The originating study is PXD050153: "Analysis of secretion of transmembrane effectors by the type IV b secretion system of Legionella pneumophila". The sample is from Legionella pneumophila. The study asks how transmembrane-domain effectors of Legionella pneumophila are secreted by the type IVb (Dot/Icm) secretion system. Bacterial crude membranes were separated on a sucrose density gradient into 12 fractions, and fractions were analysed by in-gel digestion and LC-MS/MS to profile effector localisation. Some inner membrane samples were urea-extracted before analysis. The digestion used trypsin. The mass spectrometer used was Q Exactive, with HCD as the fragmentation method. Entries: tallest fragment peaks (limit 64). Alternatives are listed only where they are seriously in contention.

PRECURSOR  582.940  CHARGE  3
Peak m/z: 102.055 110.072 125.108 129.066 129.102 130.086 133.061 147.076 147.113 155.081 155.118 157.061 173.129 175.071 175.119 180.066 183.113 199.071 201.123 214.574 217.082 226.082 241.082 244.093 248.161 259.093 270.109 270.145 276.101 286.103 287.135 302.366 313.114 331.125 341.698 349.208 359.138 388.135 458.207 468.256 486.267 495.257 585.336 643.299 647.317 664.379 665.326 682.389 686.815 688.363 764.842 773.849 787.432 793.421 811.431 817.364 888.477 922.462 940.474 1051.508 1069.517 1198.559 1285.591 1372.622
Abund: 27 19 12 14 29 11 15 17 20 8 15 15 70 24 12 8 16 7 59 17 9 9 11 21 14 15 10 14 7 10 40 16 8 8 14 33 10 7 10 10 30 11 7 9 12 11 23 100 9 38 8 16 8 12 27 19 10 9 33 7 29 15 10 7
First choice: LSSSSSEEEEPVHTTK
Match probability: 99%
Modified residues: none; Formula: C71H115N19O32; Intensity explained: 69%; Backbone bonds with an ion: 14 of 15; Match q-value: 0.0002
Labelled peaks:
ion	m/z
immonium E	102.06
immonium H	110.07
y1-H2O	129.10
y1-NH3	130.09
int SS-CO	147.08
y1	147.11
int SS-H2O	157.06
a2	173.13
int SS	175.07
b2-H2O	183.11
int SE-H2O	199.07
b2	201.12
int SE	217.08
int EE-H2O	241.08
y2	248.16
int EE	259.09
b3-H2O	270.15
y6^2	341.70
y3	349.21
int EEE	388.14
y4-H2O	468.26
y4	486.27
y5	585.34
y11^2	643.30
y6-H2O	664.38
y6	682.39
y12^2	686.82
y14-H2O^2	764.84
y14^2	773.85
y7-H2O	793.42
y7	811.43
y15^2	817.36
y8-H2O	922.46
y8	940.47
y9-H2O	1051.51
y9	1069.52
y10	1198.56
y11	1285.59
y12	1372.62